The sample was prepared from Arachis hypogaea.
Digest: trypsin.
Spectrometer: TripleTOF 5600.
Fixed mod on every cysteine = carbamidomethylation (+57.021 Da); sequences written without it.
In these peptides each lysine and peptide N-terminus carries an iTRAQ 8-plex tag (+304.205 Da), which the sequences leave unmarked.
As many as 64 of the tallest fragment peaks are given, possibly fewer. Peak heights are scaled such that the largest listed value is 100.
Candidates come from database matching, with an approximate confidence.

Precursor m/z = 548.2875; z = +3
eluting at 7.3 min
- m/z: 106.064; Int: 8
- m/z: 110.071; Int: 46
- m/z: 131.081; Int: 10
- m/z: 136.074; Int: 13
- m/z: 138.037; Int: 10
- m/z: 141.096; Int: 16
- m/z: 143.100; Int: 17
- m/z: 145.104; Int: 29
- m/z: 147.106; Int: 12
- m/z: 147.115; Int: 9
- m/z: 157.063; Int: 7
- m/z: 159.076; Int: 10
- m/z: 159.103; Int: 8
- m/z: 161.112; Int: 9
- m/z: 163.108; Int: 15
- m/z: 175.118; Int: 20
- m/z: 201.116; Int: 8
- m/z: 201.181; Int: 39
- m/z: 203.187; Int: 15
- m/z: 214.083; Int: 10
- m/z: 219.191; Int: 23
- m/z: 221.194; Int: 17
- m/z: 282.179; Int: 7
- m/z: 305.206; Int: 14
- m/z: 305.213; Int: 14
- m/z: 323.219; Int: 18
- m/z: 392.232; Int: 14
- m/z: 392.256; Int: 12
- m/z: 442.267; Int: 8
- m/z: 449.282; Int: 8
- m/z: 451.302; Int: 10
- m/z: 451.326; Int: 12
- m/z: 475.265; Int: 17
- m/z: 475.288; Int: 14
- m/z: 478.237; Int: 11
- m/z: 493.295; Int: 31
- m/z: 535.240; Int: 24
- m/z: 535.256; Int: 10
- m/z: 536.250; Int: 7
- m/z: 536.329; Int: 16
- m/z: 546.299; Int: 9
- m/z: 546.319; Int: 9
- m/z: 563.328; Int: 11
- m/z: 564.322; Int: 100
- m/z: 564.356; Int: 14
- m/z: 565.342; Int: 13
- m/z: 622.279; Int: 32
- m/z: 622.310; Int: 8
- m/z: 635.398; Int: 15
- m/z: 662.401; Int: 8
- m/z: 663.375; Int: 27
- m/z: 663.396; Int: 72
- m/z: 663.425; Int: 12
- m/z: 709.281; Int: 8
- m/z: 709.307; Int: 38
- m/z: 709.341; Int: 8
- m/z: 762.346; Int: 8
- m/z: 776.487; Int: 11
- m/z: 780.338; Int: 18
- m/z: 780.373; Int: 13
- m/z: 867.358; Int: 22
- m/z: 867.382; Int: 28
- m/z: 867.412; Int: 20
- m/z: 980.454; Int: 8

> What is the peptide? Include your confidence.
STAVISASSGSSER 99%

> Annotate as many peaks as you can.
564.322 b3+, 663.396 b4+, 709.307 y7+, 622.279 y6+, 493.295 b2+, 867.382 y9+, 535.240 y5+, 175.118 y1+, 780.338 y8+, 536.329 a3+, 635.398 a4+, 305.213 intact tag, 475.288 b2-H2O+, 776.487 b5+, 546.319 b3-H2O+, 762.346 y8-H2O+, 980.454 y10+

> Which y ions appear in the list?
y1, y5, y6, y7, y8, y9 and y10.

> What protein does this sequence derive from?
Uncharacterized protein (Ahy_B04g070281, A0A444ZG16), residues 130 to 143 (not unique: other genes encoding it, 1).

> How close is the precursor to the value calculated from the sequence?
m/z calculated: 548.2898. Resulting error: -4.2 ppm.

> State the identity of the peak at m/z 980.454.
Peak m/z 980.454 -> y10+: the last 10 residues (ISASSGSSER), charge 1+.